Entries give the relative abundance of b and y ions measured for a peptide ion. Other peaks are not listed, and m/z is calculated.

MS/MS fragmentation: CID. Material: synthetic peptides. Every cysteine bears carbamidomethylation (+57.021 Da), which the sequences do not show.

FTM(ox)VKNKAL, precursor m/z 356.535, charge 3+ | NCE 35
460.765	100 (y8++)
468.752	8 (b8++)
249.123	5 (b2+)
445.277	3 (y4+)
203.139	3 (y2+)
132.102	1 (y1+)
672.440	1 (y6+)
573.372	1 (y5+)
495.227	1 (b4+)
287.190	1 (y5++)
331.234	1 (y3+)
166.121	1 (y3++)
223.142	1 (y4++)
623.322	1 (b5+)
737.365	1 (b6+)
819.476	1 (y7+)
865.460	1 (b7+)

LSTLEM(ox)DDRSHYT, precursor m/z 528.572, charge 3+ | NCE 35
692.296	100 (y11++)
735.812	75 (y12++)
641.772	32 (y10++)
585.230	26 (y9++)
732.825	16 (b12++)
415.255	12 (b4+)
201.123	12 (b2+)
651.293	10 (b11++)
507.220	9 (y4+)
806.360	7 (b7+)
520.709	5 (y8++)
283.129	4 (y2+)
447.191	3 (y7++)
582.764	3 (b10++)
332.164	2 (y5++)
691.333	2 (b6+)
544.298	2 (b5+)
663.321	2 (y5+)
420.188	2 (y3+)
302.171	1 (b3+)
539.248	1 (b9++)
893.375	1 (y7+)
778.348	1 (y6+)
921.387	1 (b8+)
254.114	1 (y4++)
1040.410	1 (y8+)
1169.453	1 (y9+)
1077.488	1 (b9+)
1164.520	1 (b10+)
1282.537	1 (y10+)

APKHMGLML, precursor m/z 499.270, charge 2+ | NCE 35
433.722	100 (b8++)
463.751	33 (y8++)
735.397	25 (b7+)
263.142	16 (y2+)
368.202	12 (b7++)
565.292	10 (b5+)
415.225	8 (y7++)
701.347	7 (y6+)
829.442	7 (y7+)
433.248	6 (y4+)
866.438	5 (b8+)
622.313	3 (b6+)
564.288	3 (y5+)
169.097	3 (b2+)
297.192	3 (b3+)
376.226	1 (y3+)
926.495	1 (y8+)
311.660	1 (b6++)
283.149	1 (b5++)
351.177	1 (y6++)

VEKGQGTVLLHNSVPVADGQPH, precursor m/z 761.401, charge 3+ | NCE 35
820.395	100 (y8+)
731.904	83 (b14++)
723.342	34 (y7+)
963.495	27 (y19++)
1015.537	26 (b20++)
685.844	20 (y13++)
1006.495	16 (y10+)
682.370	14 (b13++)
922.997	12 (b18++)
638.854	9 (b12++)
1027.542	9 (y20++)
438.210	8 (y4+)
253.130	8 (y2+)
1120.538	8 (y11+)
624.274	7 (y6+)
410.701	6 (y8++)
870.955	6 (y17++)
1025.599	5 (b10+)
919.463	5 (y9+)
742.386	5 (y14++)
1462.801	5 (b14+)
629.302	5 (y12++)
865.483	5 (b17++)
581.833	4 (b11++)
829.965	4 (b16++)
553.237	4 (y5+)
542.293	3 (b5+)
912.515	3 (b9+)
934.984	3 (y18++)
700.362	3 (b7+)
799.431	3 (b8+)
951.508	2 (b19++)
791.920	2 (y15++)
599.315	2 (b6+)
1162.658	1 (b11+)
414.235	1 (b4+)
1257.597	1 (y12+)
780.431	1 (b15++)
357.213	1 (b3+)
513.303	1 (b10++)
842.444	1 (y16++)
400.219	1 (b8++)
1276.701	1 (b12+)
381.188	1 (y3+)
229.118	1 (b2+)
460.235	1 (y9++)
1370.681	1 (y13+)
300.161	1 (b6++)
1363.733	1 (b13+)
1658.922	1 (b16+)
277.122	1 (y5++)
1559.854	1 (b15+)

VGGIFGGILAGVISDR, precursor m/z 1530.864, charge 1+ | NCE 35
1374.774	100 (y14+)
1356.752	59 (b15+)
1041.609	46 (b12+)
942.541	35 (b11+)
1057.600	33 (y11+)
885.519	32 (b10+)
1204.668	30 (y12+)
1154.693	27 (b13+)
1317.753	23 (y13+)
814.482	23 (b9+)
1000.579	22 (y10+)
701.398	20 (b8+)
717.389	19 (y7+)
646.352	18 (y6+)
830.473	16 (y8+)
943.557	15 (y9+)
1431.795	12 (y15+)
588.314	7 (b7+)
490.262	6 (y4+)
589.330	5 (y5+)
1241.725	5 (b14+)
531.293	4 (b6+)
474.271	3 (b5+)

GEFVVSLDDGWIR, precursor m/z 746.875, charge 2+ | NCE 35
961.474	100 (y8+)
761.358	49 (y6+)
1060.542	47 (y9+)
962.447	39 (b9+)
532.277	33 (b5+)
874.442	24 (y7+)
433.208	23 (b4+)
732.393	14 (b7+)
653.843	14 (y11++)
334.140	13 (b3+)
619.309	12 (b6+)
646.331	11 (y5+)
531.304	10 (y4+)
1205.547	9 (b11+)
288.203	9 (y2+)
1159.611	7 (y10+)
1318.631	7 (b12+)
474.282	6 (y3+)
847.420	6 (b8+)
1019.468	4 (b10+)
718.364	2 (y12++)
580.309	2 (y10++)
530.775	1 (y9++)
1306.679	1 (y11+)
381.182	1 (y6++)

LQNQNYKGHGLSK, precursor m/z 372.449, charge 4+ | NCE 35
415.883	100 (y11+++)
458.569	16 (y12+++)
404.250	12 (y4+)
242.150	11 (b2+)
447.562	10 (b12+++)
502.270	9 (y9++)
299.669	2 (y6++)
445.230	2 (b7++)
445.248	2 (y8++)
356.193	2 (b3+)
566.299	2 (y10++)
147.113	2 (y1+)
542.270	1 (b9++)
484.251	1 (b4+)
335.182	1 (y9+++)
598.294	1 (b5+)
598.331	1 (y6+)
377.868	1 (y10+++)
347.229	1 (y3+)
234.145	1 (y2+)
623.320	1 (y11++)
297.168	1 (y8+++)
541.309	1 (y5+)
418.551	1 (b11+++)
202.629	1 (y4++)
271.158	1 (y5++)
473.741	1 (b8++)
181.108	1 (y5+++)
726.426	1 (y7+)
627.323	1 (b11++)
200.115	1 (y6+++)
761.358	1 (b6+)
687.350	1 (y12++)

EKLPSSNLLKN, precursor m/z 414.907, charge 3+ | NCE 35
374.240	100 (y3+)
487.324	21 (y4+)
261.156	20 (y2+)
301.187	16 (y5++)
435.240	11 (b8++)
133.061	10 (y1+)
601.367	10 (y5+)
555.830	9 (b10++)
244.166	8 (y4++)
436.745	8 (y8++)
344.703	7 (y6++)
371.229	4 (b3+)
493.287	4 (y9++)
187.624	3 (y3++)
555.314	3 (b5+)
378.698	2 (b7++)
388.219	2 (y7++)
491.782	2 (b9++)
688.399	1 (y6+)
642.346	1 (b6+)
756.389	1 (b7+)
321.676	1 (b6++)
982.557	1 (b9+)
869.473	1 (b8+)
186.118	1 (b3++)
258.145	1 (b2+)
278.160	1 (b5++)
775.431	1 (y7+)

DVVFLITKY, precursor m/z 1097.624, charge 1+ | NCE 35
574.324	100 (b5+)
687.408	47 (b6+)
788.455	45 (b7+)
461.239	37 (b4+)
784.460	14 (y6+)
524.308	13 (y4+)
637.392	9 (y5+)
314.171	8 (b3+)
916.550	7 (b8+)
982.597	7 (y8+)
411.224	6 (y3+)
883.529	6 (y7+)
310.176	1 (y2+)